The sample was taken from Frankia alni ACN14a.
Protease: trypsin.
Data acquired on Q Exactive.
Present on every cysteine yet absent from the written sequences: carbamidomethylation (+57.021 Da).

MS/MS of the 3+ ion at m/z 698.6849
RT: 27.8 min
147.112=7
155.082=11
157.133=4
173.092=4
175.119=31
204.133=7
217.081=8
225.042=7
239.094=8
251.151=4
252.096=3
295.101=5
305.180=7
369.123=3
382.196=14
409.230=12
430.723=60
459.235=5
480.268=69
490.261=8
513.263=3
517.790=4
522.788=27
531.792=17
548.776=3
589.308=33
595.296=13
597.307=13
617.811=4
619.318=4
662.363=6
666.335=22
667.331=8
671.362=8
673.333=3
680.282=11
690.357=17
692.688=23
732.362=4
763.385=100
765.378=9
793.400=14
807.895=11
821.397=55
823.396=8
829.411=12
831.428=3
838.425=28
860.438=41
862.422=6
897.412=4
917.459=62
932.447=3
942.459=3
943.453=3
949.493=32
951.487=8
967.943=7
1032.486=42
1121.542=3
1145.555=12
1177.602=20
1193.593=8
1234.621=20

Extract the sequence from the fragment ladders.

Precursor m/z 698.6849, charge 3+, neutral mass 2093.033 Da.

Beginning at water plus a proton (19.018), read the y ions from the C-terminus:
y1 175.119: +156.101 = R
y3 409.230: +234.111 = a gap that may be A + Y, or F + S, or H + P (this step gives no order)
y4 480.268: +71.038 = A
y5 595.296: +115.028 = D
y6 666.335: +71.039 = A
y7 763.385: +97.050 = P
y8 860.438: +97.053 = P
y9 917.459: +57.021 = G
y10 1032.486: +115.027 = D
The gap from the last y ion to the whole peptide (MH+) is 1061.55, which corresponds to a gap, left open

b ladder from the N-terminus, baseline proton = 1.007:
b? 619.318: +618.311 = a gap, left open
b? 690.357: +71.039 = A
b? 821.397: +131.040 = M
b? 949.493: +128.096 = K
b? 1177.602: +228.109 = a gap that may be D + L/I, or E + V, or M + P (this step gives no order)
b? 1234.621: +57.019 = G

Joining the ladders at b 949.493 and y 1032.486: 113.07 = L/I

Reading, N- to C-terminus: [618.311]AMKLDGPPADA[234.111]R (unresolved stretches are given as masses). Each L may be isoleucine.

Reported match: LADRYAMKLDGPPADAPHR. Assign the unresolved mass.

618.311: LADRY, 618.313 by calculation
234.111: PH, 234.112 by calculation
Peptide mass: 2093.048 Da (calculated).

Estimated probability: 90%
Fragment ions: {"int(GP)": 155.082, "a2": 157.133, "y1": 175.119, "y7²⁺": 382.196, "y3": 409.230, "y8²⁺": 430.723, "y9²⁺": 459.235, "y4": 480.268, "b9-H2O²⁺": 522.788, "b9²⁺": 531.792, "b10²⁺": 589.308, "y5": 595.296, "b11²⁺": 617.811, "b5": 619.318, "a6": 662.363, "y6": 666.335, "b6-NH3": 673.333, "b6": 690.357, "precursor-H2O³⁺": 692.688, "y7": 763.385, "a7": 793.400, "b15²⁺": 807.895, "b7": 821.397, "y8": 860.438, "y9": 917.459, "b8": 949.493, "y10": 1032.486, "b10": 1177.602, "b11": 1234.621}